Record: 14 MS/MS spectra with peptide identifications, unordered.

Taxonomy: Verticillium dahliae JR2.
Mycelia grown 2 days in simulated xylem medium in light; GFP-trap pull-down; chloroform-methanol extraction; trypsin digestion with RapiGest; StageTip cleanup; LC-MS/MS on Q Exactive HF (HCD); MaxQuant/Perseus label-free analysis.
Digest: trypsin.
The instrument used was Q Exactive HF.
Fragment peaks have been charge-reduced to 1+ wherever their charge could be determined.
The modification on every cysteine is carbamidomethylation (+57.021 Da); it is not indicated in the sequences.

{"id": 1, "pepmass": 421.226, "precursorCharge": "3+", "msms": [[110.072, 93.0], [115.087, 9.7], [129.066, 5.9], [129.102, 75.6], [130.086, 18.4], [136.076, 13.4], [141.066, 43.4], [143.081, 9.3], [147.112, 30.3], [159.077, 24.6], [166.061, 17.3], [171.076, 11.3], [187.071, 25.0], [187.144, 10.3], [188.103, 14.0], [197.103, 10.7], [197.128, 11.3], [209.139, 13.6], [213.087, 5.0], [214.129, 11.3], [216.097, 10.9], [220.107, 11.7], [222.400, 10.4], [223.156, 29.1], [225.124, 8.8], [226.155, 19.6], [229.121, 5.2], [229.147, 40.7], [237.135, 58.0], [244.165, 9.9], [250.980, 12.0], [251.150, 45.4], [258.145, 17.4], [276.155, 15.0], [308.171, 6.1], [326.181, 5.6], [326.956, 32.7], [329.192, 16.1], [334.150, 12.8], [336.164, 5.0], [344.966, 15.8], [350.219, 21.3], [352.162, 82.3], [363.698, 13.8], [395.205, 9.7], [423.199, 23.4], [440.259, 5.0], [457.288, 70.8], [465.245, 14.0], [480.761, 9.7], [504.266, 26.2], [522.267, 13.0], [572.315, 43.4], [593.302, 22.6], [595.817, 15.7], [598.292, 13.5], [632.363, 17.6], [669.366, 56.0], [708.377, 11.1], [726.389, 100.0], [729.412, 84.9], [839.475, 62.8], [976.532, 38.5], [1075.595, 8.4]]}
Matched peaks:
147.112,y1
244.165,y2
457.288,y4
229.147,y4²⁺
572.315,y5
669.366,y6
726.389,y7
363.698,y7²⁺
839.475,y8
976.532,y9
1075.595,y10
595.817,y11²⁺
187.071,b2
423.199,b4
593.302,b6
129.102,y1-H2O
130.086,y1-NH3
226.155,y2-H2O
440.259,y4-NH3
326.181,y6-H2O²⁺
708.377,y7-H2O
159.077,a2
258.145,a3
395.205,a4
209.139,int VH-CO
213.087,int PD
214.129,int GR
223.156,int HL-CO
237.135,int VH
251.150,int HL
308.171,int HLG
350.219,int VHL
352.162,int DVH
465.245,int DVHL
110.072,imm(H)
Matches:
1. ADVHLGPDGRPK	99%
Calculated mass: 1260.6575 Da

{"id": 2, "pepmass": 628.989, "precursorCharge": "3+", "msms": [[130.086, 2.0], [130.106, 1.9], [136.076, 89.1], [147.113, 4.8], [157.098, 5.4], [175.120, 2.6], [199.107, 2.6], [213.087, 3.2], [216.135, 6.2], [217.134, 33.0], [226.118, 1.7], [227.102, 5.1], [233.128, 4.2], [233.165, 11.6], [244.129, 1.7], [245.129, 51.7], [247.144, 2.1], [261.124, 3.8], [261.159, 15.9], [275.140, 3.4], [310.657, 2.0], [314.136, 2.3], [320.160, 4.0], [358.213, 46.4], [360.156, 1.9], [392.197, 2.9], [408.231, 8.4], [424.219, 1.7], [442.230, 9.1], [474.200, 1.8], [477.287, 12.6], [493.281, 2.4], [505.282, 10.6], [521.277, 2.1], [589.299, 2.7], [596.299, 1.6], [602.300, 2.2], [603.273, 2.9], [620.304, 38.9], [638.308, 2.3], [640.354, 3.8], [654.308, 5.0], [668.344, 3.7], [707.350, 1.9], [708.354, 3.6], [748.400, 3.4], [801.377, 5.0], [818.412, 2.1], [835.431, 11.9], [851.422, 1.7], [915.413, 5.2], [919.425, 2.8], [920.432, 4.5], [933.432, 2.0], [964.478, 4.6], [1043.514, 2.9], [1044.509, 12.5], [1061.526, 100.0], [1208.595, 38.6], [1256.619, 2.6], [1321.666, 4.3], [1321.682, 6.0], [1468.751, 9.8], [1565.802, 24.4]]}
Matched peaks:
147.113,y1
261.159,y2
620.304,y5
310.657,y5²⁺
748.400,y6
835.431,y7
964.478,y8
1061.526,y9
1208.595,y10
1321.682,y11
1468.751,y12
1565.802,y13
157.098,b2
320.160,b3
130.086,y1-NH3
244.129,y2-NH3
602.300,y5-H2O
603.273,y5-NH3
818.412,y7-NH3
1043.514,y9-H2O
1044.509,y9-NH3
199.107,int PE-CO
213.087,int PD
216.135,int SK
217.134,int PF-CO
227.102,int PE
233.128,int YP-CO
245.129,int PF
261.124,int YP
314.136,int PES
358.213,int PFL
360.156,int PDF
408.231,int FLF
442.230,int PESK
474.200,int PDFN
505.282,int PFLF
521.277,int YPFL
654.308,int PESKPD
136.076,imm(Y)
Matches:
1. GVYPFLFPESKPDFNK	99%
Calculated mass: 1883.9458 Da

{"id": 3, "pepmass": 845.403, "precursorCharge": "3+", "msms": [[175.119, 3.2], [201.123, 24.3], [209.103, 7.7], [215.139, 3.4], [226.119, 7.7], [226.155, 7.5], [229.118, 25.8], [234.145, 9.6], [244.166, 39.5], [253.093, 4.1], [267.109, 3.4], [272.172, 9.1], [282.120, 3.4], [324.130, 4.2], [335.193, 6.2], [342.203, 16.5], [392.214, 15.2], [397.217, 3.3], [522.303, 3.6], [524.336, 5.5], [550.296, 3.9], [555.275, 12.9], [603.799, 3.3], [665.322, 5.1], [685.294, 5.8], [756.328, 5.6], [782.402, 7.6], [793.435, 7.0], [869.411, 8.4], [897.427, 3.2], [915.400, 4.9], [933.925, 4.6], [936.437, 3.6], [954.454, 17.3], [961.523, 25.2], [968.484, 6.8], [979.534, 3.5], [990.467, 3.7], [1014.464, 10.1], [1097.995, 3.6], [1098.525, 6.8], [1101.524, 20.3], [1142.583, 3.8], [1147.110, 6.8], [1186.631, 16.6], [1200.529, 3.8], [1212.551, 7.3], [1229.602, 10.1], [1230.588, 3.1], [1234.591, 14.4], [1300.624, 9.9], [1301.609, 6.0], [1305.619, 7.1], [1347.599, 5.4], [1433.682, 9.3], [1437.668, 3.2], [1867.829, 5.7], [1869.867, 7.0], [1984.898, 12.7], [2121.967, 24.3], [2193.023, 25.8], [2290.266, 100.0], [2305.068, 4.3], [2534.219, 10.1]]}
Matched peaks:
234.145,y2
335.193,y3
392.214,y4
555.275,y5
782.402,y7
897.427,y8
954.454,y9
1101.524,y10
1229.602,y11
1300.624,y12
1437.668,y13
1869.867,y17
1984.898,y18
2121.967,y19
2193.023,y20
229.118,b2
342.203,b3
550.296,b5
665.322,b6
869.411,b8
968.484,b9
1234.591,b11
1305.619,b12
1433.682,b13
933.925,b17²⁺
990.467,b18²⁺
936.437,y9-H2O
1212.551,y11-NH3
201.123,a2
522.303,a5
209.103,int AH
253.093,int HD
267.109,int EH
324.130,int AHD
Matches:
1. DLIAHDGFVEHAQFGDNLYGTSK	99%
Calculated mass: 2533.1874 Da

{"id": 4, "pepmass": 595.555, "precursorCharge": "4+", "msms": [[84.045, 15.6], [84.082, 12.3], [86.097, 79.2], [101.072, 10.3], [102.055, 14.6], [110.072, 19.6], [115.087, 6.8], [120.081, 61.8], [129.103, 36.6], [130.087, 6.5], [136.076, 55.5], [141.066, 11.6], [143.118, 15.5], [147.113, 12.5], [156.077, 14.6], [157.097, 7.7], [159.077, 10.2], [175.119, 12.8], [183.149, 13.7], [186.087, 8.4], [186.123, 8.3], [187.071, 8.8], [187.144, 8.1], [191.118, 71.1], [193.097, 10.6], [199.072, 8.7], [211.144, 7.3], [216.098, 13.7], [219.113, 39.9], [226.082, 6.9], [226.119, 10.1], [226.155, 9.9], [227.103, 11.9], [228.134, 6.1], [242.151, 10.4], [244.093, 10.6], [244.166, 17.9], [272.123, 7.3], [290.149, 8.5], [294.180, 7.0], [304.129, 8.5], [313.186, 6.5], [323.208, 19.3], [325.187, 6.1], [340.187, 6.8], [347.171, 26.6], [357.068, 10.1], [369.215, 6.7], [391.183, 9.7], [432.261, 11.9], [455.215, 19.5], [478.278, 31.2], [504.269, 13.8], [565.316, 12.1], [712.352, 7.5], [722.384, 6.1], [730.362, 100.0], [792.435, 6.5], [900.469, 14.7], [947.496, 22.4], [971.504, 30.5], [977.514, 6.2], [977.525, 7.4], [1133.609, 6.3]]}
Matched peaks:
156.077,y1
191.118,y3²⁺
478.278,y4
565.316,y5
792.435,y7
977.514,y9
1133.609,y11
187.071,b2
159.077,a2
228.134,int AGV
242.151,int GIA
323.208,int PPK
369.215,int PLTG
84.045,imm(E-H2O)
84.082,imm(K-NH3)
86.097,imm(L/I)
101.072,imm(Q)
102.055,imm(E)
110.072,imm(H)
136.076,imm(Y)
Matches:
1. ADPLTGIASEGYAGVGQVQSPPKH	90%
Calculated mass: 2378.1866 Da

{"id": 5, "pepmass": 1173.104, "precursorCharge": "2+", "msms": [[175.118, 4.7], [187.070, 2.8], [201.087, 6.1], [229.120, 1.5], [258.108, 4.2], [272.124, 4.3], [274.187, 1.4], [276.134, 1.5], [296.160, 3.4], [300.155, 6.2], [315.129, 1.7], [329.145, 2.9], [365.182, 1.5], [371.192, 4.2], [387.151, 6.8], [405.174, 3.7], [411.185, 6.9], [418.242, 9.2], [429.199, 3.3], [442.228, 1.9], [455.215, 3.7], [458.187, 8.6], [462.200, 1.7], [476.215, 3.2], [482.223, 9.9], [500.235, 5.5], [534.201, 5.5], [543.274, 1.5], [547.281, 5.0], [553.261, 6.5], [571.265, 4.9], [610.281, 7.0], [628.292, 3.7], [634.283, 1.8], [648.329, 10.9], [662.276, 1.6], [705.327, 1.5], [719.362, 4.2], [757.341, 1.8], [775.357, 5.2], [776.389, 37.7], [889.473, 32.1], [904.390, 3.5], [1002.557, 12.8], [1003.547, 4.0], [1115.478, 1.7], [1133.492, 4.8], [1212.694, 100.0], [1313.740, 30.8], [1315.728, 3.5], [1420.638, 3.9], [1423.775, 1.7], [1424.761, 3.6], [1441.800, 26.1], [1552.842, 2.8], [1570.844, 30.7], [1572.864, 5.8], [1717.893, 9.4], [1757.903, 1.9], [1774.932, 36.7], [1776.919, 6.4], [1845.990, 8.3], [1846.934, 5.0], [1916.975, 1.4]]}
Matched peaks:
175.118,y1
274.187,y2
418.242,y4
547.281,y5
648.329,y6
719.362,y7
776.389,y8
889.473,y9
1002.557,y10
1212.694,y12
1313.740,y13
1441.800,y14
1570.844,y15
1717.893,y16
1774.932,y17
201.087,b2
429.199,b4
500.235,b5
571.265,b6
628.292,b7
775.357,b8
1423.775,y14-H2O
1424.761,y14-NH3
1552.842,y15-H2O
1757.903,y17-NH3
296.160,b3-H2O
411.185,b4-H2O
482.223,b5-H2O
553.261,b6-H2O
610.281,b7-H2O
543.274,a6
187.070,int DA
229.120,int LD
258.108,int EQ
276.134,int AGF
300.155,int ALD
315.129,int DAAG
371.192,int ALDA
405.174,int FEQ
462.200,int GFEQ
Matches:
1. EALDAAGFEQTPIILGATEGSVR	99%
Calculated mass: 2344.1911 Da

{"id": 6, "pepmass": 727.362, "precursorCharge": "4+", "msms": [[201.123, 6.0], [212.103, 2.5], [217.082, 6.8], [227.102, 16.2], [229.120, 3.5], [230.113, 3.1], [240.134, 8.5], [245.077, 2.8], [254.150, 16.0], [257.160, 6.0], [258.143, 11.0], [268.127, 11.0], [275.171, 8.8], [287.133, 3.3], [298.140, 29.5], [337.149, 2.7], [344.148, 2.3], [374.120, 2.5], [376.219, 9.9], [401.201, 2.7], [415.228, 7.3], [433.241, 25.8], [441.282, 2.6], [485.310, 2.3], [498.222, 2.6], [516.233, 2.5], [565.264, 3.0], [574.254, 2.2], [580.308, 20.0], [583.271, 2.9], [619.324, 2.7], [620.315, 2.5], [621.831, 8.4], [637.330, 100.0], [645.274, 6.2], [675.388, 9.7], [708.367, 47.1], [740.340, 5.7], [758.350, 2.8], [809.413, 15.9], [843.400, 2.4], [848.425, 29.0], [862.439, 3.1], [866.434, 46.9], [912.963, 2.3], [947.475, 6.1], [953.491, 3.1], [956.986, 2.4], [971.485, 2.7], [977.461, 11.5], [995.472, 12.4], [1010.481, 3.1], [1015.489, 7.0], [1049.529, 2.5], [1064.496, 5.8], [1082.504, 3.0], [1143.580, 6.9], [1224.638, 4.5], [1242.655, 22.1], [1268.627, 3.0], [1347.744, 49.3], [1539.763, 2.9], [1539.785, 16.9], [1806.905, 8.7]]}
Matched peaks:
275.171,y2
376.219,y3
433.241,y4
580.308,y5
637.330,y6
708.367,y7
809.413,y8
866.434,y9
995.472,y10
1082.504,y11
401.201,b4
516.233,b5
645.274,b6
758.350,b7
1015.489,b9
1143.580,b10
1242.655,b11
621.831,b11²⁺
1539.785,b14
862.439,b16²⁺
912.963,b17²⁺
257.160,y2-H2O
258.143,y2-NH3
415.228,y4-H2O
619.324,y6-H2O
848.425,y9-H2O
977.461,y10-H2O
1064.496,y11-H2O
583.271,y12-H2O²⁺
254.150,b3-H2O
498.222,b5-H2O
740.340,b7-H2O
1224.638,b11-H2O
1806.905,b17-H2O
947.475,b18-H2O²⁺
201.123,int TV
212.103,int TQ-H2O
217.082,int SE
227.102,int PE
229.120,int VE
230.113,int TQ
245.077,int ED
287.133,int GTQ
298.140,int PEA
374.120,int EDE
485.310,int KEKV
Matches:
1. ATVEDELKEKVPEAPSTSEGTAGFGTQK	99%
Calculated mass: 2905.4193 Da

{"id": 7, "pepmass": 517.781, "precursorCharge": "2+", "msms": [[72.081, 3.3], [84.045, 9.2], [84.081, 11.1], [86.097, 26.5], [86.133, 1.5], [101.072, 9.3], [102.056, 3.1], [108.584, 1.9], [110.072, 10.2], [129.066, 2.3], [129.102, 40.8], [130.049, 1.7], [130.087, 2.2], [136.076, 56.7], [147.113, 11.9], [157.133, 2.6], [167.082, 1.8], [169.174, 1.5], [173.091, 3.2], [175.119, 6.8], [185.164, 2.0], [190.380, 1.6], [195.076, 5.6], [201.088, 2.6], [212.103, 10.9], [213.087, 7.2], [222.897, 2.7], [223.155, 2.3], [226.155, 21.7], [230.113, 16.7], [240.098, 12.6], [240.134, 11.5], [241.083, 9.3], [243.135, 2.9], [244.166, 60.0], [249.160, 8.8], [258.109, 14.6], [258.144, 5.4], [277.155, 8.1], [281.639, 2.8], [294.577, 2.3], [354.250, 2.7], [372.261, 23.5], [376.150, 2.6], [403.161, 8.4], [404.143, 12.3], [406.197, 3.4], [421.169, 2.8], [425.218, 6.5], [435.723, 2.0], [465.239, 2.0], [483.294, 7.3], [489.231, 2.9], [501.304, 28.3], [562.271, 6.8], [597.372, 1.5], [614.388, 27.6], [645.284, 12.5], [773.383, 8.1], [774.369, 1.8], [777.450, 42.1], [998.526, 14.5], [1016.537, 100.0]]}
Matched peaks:
147.113,y1
244.166,y2
372.261,y3
501.304,y4
614.388,y5
777.450,y6
258.109,b2
421.169,b3
129.102,y1-H2O
130.087,y1-NH3
226.155,y2-H2O
354.250,y3-H2O
483.294,y4-H2O
240.098,b2-H2O
241.083,b2-NH3
403.161,b3-H2O
404.143,b3-NH3
645.284,b5-H2O
773.383,b6-H2O
774.369,b6-NH3
435.723,b7-H2O²⁺
101.072,a1
230.113,a2
240.134,int EK-H2O
243.135,int LE
249.160,int YL-CO
258.144,int EK
277.155,int YL
406.197,int EYL
84.045,imm(E-H2O)
84.081,imm(K-NH3)
86.097,imm(L/I)
102.056,imm(E)
136.076,imm(Y)
Matches:
1. QEYLEKPK	99%
Calculated mass: 1033.5444 Da

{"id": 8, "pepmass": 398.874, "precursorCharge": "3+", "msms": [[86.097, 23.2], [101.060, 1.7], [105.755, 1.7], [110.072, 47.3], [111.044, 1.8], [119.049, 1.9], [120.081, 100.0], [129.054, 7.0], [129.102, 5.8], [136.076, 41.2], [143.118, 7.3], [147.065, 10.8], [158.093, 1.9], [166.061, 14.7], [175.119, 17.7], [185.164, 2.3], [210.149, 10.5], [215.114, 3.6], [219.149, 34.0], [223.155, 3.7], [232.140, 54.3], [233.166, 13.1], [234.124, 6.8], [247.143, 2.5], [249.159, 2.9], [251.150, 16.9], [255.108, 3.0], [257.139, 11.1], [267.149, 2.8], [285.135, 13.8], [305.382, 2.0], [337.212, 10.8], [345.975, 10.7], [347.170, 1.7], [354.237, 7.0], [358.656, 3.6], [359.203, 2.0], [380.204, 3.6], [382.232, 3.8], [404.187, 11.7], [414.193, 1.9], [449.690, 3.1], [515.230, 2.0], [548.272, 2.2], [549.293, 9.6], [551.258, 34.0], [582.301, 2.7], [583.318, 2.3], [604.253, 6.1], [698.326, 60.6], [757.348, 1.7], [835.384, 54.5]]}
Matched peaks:
175.119,y1
232.140,y2
347.170,y3
404.187,y4
551.258,y5
698.326,y6
835.384,y7
548.272,y9²⁺
247.143,b2
158.093,y1-NH3
215.114,y2-NH3
219.149,a2
223.155,int IH-CO
251.150,int IH
257.139,int HF-CO
285.135,int HF
86.097,imm(L/I)
110.072,imm(H)
120.081,imm(F)
Matches:
1. VFIHFFGDGR	99%
Calculated mass: 1193.5982 Da

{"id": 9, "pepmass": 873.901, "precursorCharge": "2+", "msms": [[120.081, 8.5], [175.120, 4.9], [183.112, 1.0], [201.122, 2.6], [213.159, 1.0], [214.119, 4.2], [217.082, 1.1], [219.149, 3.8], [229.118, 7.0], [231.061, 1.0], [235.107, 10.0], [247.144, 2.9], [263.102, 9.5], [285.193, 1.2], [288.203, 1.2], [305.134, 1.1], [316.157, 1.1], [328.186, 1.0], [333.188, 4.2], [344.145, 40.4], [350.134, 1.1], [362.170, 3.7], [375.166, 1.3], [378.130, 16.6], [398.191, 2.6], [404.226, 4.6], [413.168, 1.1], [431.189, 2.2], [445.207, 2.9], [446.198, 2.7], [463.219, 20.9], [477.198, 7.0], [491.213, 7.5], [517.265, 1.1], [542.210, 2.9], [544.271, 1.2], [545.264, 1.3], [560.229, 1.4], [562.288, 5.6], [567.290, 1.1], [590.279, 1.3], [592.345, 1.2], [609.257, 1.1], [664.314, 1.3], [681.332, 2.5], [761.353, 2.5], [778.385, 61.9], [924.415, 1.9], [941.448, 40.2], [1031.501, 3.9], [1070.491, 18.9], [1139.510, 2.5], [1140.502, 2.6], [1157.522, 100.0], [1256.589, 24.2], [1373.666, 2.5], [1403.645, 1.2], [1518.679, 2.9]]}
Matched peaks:
175.120,y1
333.188,y3
404.226,y4
567.290,y5
681.332,y6
778.385,y7
941.448,y8
1070.491,y9
1157.522,y10
1256.589,y11
1518.679,y13
229.118,b2
344.145,b3
491.213,b4
590.279,b5
761.353,y7-NH3
924.415,y8-NH3
1139.510,y10-H2O
1140.502,y10-NH3
201.122,a2
463.219,a4
562.288,a5
217.082,int SE
219.149,int FV-CO
231.061,int DD
235.107,int YA
247.144,int FV
263.102,int DF
362.170,int DFV
375.166,int YPN
378.130,int DDF
477.198,int DDFV
120.081,imm(F)
Matches:
1. LDDFVSEYPNYASAR	99%
Calculated mass: 1745.7897 Da

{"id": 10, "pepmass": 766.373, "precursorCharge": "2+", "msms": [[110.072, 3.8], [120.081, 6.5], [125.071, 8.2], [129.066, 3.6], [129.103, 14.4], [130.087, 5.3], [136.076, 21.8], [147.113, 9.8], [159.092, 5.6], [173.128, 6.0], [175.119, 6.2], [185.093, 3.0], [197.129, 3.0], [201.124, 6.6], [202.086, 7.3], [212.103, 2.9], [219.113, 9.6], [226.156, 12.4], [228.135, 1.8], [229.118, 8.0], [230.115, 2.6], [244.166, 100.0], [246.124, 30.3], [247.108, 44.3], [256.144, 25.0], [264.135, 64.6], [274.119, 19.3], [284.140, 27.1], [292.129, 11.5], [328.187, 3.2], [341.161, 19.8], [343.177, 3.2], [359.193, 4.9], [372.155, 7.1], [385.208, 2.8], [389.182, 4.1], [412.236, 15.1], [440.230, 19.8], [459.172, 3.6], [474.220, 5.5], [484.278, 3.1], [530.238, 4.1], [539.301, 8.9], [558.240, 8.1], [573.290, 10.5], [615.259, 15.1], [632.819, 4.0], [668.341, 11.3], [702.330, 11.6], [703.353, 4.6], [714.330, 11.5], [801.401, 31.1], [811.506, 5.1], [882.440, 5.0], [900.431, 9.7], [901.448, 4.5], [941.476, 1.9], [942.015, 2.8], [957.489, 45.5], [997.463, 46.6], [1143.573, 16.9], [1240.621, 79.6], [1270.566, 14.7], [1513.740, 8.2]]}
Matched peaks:
147.113,y1
244.166,y2
359.193,y3
474.220,y4
573.290,y5
702.330,y6
801.401,y7
957.489,y9
1143.573,y10
1240.621,y11
292.129,b2
389.182,b3
129.103,y1-H2O
130.087,y1-NH3
226.156,y2-H2O
274.119,b2-H2O
372.155,b3-NH3
558.240,b4-NH3
615.259,b5-NH3
714.330,b6-NH3
1270.566,b11-H2O
264.135,a2
201.124,int VE-CO
229.118,int VE
256.144,int PW-CO
284.140,int PW
328.187,int VVE
341.161,int PWG
343.177,int WGV
385.208,int GVVE
440.230,int PWGV
459.172,int EVDD
539.301,int PWGVV
668.341,int PWGVVE
136.076,imm(Y)
159.092,imm(W)
Matches:
1. QYPWGVVEVDDPK	99%
Calculated mass: 1530.7355 Da

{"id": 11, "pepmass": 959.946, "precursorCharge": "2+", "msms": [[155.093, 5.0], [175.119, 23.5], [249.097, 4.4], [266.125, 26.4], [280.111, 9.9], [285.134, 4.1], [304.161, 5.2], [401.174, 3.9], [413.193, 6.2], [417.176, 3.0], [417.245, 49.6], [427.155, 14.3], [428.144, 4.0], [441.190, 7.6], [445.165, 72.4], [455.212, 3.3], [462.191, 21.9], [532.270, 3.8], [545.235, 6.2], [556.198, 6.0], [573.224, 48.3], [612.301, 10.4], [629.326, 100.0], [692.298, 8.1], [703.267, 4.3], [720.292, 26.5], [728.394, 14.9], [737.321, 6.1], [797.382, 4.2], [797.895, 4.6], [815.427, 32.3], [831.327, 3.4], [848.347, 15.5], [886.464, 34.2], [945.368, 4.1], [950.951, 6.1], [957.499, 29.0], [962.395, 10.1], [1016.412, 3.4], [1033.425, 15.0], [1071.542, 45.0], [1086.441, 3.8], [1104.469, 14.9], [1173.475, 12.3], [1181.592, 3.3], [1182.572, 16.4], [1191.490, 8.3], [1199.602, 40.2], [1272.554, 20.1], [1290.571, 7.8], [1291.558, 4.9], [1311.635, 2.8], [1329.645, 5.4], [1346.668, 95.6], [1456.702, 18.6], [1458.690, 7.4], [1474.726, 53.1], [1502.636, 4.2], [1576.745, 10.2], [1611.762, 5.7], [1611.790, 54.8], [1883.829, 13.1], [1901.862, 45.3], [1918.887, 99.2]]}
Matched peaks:
175.119,y1
304.161,y2
417.245,y3
532.270,y4
629.326,y5
728.394,y6
815.427,y7
886.464,y8
957.499,y9
1071.542,y10
1199.602,y11
1346.668,y12
1474.726,y13
1611.790,y14
445.165,b3
573.224,b4
720.292,b5
848.347,b6
962.395,b7
1033.425,b8
1104.469,b9
1191.490,b10
1290.571,b11
1502.636,b13
612.301,y5-NH3
1181.592,y11-H2O
1182.572,y11-NH3
1329.645,y12-NH3
427.155,b3-H2O
556.198,b4-NH3
703.267,b5-NH3
831.327,b6-NH3
945.368,b7-NH3
1016.412,b8-NH3
1272.554,b11-H2O
280.111,a2
692.298,a5
1918.887,prec
266.125,int HQ
285.134,int FH
413.193,int FHQ
455.212,int PDLE
Matches:
1. CFHQFQNAASVPDLER	99%
Calculated mass: 1917.8792 Da

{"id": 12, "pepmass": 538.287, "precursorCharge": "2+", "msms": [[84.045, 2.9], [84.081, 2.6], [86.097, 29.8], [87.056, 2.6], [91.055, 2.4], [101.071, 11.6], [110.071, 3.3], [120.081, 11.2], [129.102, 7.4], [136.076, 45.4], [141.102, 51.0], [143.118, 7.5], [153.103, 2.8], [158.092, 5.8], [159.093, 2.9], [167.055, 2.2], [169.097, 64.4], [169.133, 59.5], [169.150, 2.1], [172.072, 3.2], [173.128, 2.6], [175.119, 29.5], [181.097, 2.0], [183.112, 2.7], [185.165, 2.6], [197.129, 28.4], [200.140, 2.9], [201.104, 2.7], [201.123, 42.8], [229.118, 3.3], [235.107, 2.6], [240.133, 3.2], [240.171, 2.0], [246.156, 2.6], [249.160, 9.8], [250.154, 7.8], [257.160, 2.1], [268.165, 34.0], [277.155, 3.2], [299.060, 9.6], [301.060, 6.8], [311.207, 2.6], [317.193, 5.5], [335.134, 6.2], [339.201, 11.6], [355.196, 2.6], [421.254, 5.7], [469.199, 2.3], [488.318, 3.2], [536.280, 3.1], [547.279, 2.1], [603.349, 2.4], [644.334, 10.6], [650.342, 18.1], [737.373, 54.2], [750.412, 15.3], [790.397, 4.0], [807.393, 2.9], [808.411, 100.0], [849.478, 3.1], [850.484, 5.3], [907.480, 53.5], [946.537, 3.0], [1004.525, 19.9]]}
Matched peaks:
175.119,y1
246.156,y2
317.193,y3
650.342,y5
737.373,y6
808.411,y7
907.480,y8
1004.525,y9
169.097,b2
268.165,b3
339.201,b4
158.092,y1-NH3
790.397,y7-H2O
250.154,b3-H2O
141.102,a2
240.171,a3
311.207,a4
169.133,int PV-CO
197.129,int PV
235.107,int SF
355.196,int PVAS
120.081,imm(F)
159.093,imm(W)
Matches:
1. APVASFWAAR	99%
Calculated mass: 1074.5611 Da

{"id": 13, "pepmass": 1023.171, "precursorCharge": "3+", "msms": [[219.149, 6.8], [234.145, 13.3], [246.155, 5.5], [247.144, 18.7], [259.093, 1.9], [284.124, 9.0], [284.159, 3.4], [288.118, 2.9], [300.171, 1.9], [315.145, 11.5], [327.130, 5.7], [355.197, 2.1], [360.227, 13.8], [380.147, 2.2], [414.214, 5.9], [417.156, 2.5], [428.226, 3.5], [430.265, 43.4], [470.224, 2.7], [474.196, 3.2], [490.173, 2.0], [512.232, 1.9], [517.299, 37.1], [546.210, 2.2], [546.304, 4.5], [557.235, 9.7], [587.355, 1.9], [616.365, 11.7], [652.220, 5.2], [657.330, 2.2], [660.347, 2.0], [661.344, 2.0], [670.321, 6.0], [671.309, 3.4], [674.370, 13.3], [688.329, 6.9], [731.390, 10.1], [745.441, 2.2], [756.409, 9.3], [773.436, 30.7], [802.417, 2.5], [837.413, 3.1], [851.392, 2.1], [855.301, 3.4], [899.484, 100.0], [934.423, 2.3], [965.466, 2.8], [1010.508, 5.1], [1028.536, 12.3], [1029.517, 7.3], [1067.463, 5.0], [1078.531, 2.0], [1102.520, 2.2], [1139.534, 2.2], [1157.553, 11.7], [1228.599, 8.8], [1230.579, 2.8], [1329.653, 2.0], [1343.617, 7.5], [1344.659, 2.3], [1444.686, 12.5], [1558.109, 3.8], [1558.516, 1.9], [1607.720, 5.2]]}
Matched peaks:
234.145,y2
430.265,y4
517.299,y5
616.365,y6
731.390,y7
802.417,y8
899.484,y9
1028.536,y10
1157.553,y11
1228.599,y12
1343.617,y13
1444.686,y14
1607.720,y15
247.144,b2
360.227,b3
546.304,b4
674.370,b5
773.436,b6
300.171,y6-NH3²⁺
1010.508,y10-H2O
1139.534,y21-NH3²⁺
657.330,b5-NH3
756.409,b6-NH3
1329.653,b11-H2O
219.149,a2
745.441,a6
259.093,int EE
284.124,int PAD
284.159,int VSP
288.118,int TDA
315.145,int WQ
327.130,int PDN
380.147,int YTD
414.214,int WQV
428.226,int IWQ
470.224,int PADVS
474.196,int PDNF
688.329,int PDNFTL
Matches:
1. VFIWQVPDNFTLYTDAEEPADVSPVSK	99%
Calculated mass: 3066.4862 Da

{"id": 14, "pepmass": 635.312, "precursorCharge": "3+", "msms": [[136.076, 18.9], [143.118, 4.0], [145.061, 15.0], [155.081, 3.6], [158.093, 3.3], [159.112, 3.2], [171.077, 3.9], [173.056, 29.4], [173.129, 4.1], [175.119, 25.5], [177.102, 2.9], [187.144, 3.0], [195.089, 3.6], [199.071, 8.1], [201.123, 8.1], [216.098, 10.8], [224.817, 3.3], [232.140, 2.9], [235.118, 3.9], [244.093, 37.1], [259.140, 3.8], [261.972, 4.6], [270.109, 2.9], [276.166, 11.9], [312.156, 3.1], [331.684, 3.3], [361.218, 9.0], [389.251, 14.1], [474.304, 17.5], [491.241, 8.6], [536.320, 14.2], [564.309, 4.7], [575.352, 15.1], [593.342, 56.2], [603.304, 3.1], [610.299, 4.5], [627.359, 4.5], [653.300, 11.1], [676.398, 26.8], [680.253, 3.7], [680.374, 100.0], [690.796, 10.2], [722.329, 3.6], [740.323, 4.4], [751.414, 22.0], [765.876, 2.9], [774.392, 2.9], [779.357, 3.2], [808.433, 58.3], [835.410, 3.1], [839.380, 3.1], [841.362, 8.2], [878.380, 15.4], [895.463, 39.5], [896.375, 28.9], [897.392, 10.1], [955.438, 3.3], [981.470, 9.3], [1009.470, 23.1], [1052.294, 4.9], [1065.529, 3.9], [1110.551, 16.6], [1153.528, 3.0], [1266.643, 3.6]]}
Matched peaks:
175.119,y1
276.166,y2
389.251,y3
536.320,y4
593.342,y5
680.374,y6
751.414,y7
808.433,y8
895.463,y9
1266.643,y14
173.056,b2
244.093,b3
1009.470,b12
1153.528,b14
158.093,y1-NH3
259.140,y2-NH3
331.684,y6-H2O²⁺
765.876,y17-NH3²⁺
878.380,b11-H2O
145.061,a2
216.098,a3
981.470,a12
173.129,int LS-CO
195.089,int GH
201.123,int LS
Matches:
1. DGALSGHGGSGLSGASGFITR	99%
Calculated mass: 1902.9184 Da